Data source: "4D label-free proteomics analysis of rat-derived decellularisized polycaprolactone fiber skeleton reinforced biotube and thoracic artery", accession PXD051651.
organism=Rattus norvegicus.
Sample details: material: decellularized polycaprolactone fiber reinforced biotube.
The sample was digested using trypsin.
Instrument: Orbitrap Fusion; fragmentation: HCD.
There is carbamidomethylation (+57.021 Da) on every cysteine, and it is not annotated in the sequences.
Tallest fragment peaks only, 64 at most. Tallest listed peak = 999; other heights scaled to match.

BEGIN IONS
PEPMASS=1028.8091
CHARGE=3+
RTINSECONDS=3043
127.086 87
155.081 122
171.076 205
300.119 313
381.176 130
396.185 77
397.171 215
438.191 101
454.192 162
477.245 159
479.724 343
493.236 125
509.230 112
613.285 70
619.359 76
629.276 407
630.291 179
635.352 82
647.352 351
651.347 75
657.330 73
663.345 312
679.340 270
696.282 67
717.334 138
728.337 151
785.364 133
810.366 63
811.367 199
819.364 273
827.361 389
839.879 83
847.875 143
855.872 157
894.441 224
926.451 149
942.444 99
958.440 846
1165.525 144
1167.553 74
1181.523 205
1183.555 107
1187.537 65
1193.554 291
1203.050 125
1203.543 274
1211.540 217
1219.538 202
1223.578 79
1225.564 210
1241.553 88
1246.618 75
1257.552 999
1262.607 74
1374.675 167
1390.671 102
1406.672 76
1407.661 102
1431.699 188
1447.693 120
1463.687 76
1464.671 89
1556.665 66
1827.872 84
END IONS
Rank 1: GLPGPPGAP[Oxidation]GPQGFQGPP[Oxidation]GEP[Oxidation]GEP[Oxidation]GASGPM[Oxidation]GPR (long shot, 10%); else GLP[Oxidation]GPPGAPGPQGFQGPP[Oxidation]GEP[Oxidation]GEP[Oxidation]GASGPM[Oxidation]GPR (long shot, 10%); else GLPGPP[Oxidation]GAPGPQGFQGPP[Oxidation]GEP[Oxidation]GEP[Oxidation]GASGPM[Oxidation]GPR (long shot, 10%)
Positional isomers that this scan does not fully resolve.
Neutral mass: 3083.405 Da
Ion assignments for the first candidate:
- y7, 717.334
- y10, 958.440
- y10++, 479.724
- y13, 1257.552
- y13++, 629.276
- y16, 1556.665
- y17++, 827.361
- y18++, 855.872
- y25++, 1219.538
- b8, 647.352
- b14, 1246.618
- b15, 1374.675
- b16, 1431.699
- b20, 1827.872
- y10-CH4SO, 894.441
- y13-CH4SO, 1193.554
- y25-CH4SO++, 1187.537
- a8, 619.359
- int(PG-CO), 127.086
- int(PG), 155.081
- int(P[Oxidation]G), 171.076
- int(P[Oxidation]GE), 300.119
- int(P[Oxidation]GPQ), 396.185
- int(PP[Oxidation]GE), 397.171
- int(PGPPGA), 477.245
- int(PPGAP[Oxidation]G), 493.236